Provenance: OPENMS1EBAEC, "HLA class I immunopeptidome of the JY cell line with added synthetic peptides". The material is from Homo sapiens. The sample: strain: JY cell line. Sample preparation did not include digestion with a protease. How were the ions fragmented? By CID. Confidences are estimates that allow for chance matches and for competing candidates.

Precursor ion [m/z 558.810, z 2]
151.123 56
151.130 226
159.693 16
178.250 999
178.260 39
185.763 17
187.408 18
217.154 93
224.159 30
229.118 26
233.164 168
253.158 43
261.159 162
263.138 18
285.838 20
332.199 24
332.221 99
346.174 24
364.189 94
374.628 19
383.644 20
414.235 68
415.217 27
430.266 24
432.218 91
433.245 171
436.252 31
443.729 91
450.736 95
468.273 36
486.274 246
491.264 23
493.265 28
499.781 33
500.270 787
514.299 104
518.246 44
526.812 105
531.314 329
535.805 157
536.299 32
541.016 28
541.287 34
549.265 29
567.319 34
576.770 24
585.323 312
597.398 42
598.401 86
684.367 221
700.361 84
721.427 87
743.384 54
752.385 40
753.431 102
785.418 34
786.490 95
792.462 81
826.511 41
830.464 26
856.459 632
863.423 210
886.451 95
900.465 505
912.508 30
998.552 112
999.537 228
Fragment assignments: y2 217.154, y3 364.189, y6 743.384, y7 856.459, b2 261.159, b6 753.431, b7 900.465, b7^2 450.736, b8 999.537, b8^2 500.270, y7-CH4SO 792.462, b8-H2O^2 491.264, a2 233.164, p-CH4SO^2 526.812
Putative peptide: FILEHIM[+15.9949]VV (secure)
Formula: C53H85N11O13S | Calculated monoisotopic mass: 1115.6049 Da | Matched intensity: 39% | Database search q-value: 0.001 | Protein: WD repeat- and FYVE domain-containing protein 4 (WDFY4, Q6ZS81) | Protein's organism: Homo sapiens | Precursor neutral mass: 1115.605 Da